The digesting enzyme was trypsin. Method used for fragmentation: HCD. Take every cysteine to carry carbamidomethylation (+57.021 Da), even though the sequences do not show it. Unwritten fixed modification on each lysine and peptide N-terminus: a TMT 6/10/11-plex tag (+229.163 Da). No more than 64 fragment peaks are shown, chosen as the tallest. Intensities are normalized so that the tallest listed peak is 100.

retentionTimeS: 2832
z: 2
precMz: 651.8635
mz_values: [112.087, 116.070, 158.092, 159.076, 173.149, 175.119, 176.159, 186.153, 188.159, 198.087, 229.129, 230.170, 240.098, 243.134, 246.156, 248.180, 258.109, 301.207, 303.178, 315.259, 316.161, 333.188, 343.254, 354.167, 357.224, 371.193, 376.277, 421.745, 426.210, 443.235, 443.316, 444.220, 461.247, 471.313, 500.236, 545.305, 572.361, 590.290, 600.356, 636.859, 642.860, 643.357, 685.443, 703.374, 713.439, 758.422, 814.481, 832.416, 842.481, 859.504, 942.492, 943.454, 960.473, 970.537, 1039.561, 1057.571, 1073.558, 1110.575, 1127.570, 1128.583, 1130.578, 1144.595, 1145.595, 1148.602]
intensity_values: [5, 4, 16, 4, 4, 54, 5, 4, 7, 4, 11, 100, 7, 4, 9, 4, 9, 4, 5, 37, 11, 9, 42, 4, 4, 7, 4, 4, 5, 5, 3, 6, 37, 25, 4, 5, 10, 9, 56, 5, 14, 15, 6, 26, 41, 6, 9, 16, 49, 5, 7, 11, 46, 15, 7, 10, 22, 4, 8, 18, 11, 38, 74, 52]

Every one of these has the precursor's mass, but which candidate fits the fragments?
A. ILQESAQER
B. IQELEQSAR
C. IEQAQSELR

Option B: IQELEQSAR. The number of matched b and y ions is 5 for A, 15 for B and 5 for C.

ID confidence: 0.99
Fragment matches:
mz,ion
112.09,R-17 immonium
158.09,y_1-17
159.08,int SA
175.12,y_1
229.13,y_2-17
230.17,intact tag
240.10,int QE-18
243.13,int EL
246.16,y_2
258.11,int QE
315.26,a_1
316.16,y_3-17
333.19,y_3
343.25,b_1
371.19,int QEL
443.24,y_4-18
443.32,a_2
444.22,y_4-17
461.25,y_4
471.31,b_2
500.24,int QELE
572.36,a_3
590.29,y_5
600.36,b_3
642.86,precursor-18^2
643.36,precursor-17^2
685.44,a_4
703.37,y_6
713.44,b_4
814.48,a_5
832.42,y_7
842.48,b_5
943.45,y_8-17
960.47,y_8
970.54,b_6
1039.56,b_7-18
1057.57,b_7